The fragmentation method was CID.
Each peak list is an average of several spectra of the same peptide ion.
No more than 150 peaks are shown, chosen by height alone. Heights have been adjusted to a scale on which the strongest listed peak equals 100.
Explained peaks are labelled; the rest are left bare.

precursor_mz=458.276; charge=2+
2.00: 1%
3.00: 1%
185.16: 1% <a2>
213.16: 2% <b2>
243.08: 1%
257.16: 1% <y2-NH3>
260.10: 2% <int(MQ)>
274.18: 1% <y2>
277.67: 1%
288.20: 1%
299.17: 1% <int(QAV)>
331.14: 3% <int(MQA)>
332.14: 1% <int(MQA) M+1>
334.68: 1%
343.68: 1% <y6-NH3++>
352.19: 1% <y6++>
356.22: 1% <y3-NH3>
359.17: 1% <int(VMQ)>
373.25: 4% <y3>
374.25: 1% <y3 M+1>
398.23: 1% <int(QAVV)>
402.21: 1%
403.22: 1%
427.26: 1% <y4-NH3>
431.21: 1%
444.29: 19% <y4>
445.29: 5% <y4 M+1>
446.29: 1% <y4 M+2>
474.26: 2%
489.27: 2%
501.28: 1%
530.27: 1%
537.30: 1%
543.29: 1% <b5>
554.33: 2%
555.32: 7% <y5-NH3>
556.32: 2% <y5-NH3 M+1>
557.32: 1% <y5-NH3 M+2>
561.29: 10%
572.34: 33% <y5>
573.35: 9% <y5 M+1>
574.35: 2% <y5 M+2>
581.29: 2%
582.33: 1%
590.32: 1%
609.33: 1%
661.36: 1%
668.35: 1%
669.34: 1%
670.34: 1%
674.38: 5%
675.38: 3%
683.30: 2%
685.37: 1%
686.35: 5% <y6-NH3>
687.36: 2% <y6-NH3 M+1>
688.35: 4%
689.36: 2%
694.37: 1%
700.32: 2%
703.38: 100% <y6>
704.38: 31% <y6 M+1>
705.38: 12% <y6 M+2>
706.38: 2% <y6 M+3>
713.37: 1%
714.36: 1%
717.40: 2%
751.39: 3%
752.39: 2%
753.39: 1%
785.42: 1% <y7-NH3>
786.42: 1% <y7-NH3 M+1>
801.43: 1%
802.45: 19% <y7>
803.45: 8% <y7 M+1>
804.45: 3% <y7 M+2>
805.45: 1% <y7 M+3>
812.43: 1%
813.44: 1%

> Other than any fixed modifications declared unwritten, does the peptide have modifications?
No reportable modification.

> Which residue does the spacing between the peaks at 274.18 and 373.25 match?
The spacing comes out at 99.07. That corresponds to valine (V), residue mass 99.07.

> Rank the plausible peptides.
LVMQAVVR
ID confidence: firm
Next best: none found

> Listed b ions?
b2 and b5.

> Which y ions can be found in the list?
y2, y3, y4, y5, y6 and y7.

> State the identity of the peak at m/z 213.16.
m/z 213.16 is due to b2, that is, the first 2 residues (LV), charge 1+.